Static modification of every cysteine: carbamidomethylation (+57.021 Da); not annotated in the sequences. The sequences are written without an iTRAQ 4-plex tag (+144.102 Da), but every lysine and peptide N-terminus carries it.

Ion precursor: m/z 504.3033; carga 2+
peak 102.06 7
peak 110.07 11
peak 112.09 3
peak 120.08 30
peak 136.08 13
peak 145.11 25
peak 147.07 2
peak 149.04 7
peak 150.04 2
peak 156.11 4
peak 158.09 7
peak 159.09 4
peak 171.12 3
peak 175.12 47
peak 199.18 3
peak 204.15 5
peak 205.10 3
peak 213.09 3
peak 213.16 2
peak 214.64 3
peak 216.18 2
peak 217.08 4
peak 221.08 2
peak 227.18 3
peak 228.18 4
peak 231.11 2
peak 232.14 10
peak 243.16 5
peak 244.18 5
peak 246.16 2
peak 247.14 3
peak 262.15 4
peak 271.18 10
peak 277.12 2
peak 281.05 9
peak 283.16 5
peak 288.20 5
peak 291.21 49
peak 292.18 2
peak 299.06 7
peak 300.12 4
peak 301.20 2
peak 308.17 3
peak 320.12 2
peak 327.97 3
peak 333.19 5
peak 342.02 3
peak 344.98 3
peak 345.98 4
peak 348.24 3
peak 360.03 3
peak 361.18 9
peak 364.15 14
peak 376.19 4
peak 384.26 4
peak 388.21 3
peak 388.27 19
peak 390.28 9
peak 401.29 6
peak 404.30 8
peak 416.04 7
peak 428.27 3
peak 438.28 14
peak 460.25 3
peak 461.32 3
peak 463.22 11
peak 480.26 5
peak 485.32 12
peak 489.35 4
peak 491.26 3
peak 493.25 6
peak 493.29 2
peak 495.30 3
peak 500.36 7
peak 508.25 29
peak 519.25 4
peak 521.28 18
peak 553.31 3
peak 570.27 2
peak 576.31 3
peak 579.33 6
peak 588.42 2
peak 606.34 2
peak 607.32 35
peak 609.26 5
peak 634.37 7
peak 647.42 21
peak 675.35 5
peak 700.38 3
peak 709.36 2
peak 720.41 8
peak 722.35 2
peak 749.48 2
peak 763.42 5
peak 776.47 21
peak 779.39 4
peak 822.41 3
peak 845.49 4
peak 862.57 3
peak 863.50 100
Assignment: SEFVILR
Chance of being right: 0.99
Mods: only the fixed ones
Precursor error: -1.3 ppm
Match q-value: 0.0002
Source protein: Tyrosine--tRNA ligase, cytoplasmic (Yars1, Q91WQ3)
Species: Mus musculus
Neutral mass: 1006.592 Da
Peak assignments: 175.12 -> y(1)+ | 288.20 -> y(2)+ | 401.29 -> y(3)+ | 500.36 -> y(4)+ | 647.42 -> y(5)+ | 776.47 -> y(6)+ | 232.14 -> b(1)+ | 361.18 -> b(2)+ | 508.25 -> b(3)+ | 607.32 -> b(4)+ | 720.41 -> b(5)+ | 158.09 -> y(1)-NH3+ | 271.18 -> y(2)-NH3+ | 384.26 -> y(3)-NH3+ | 204.15 -> a(1)+ | 333.19 -> a(2)+ | 480.26 -> a(3)+ | 579.33 -> a(4)+ | 495.30 -> parent-H2O++ | 376.19 -> internal EFV | 102.06 -> imm(E) | 112.09 -> imm(R-NH3) | 120.08 -> imm(F) | 145.11 -> tag ion

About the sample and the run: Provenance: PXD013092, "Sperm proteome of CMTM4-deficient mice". Taxon: Mus musculus. Recorded for this sample: material: sperm; itraq mix: Cmtm4 knockout and wild type. Protease used: trypsin. Spectra were acquired on Q Exactive.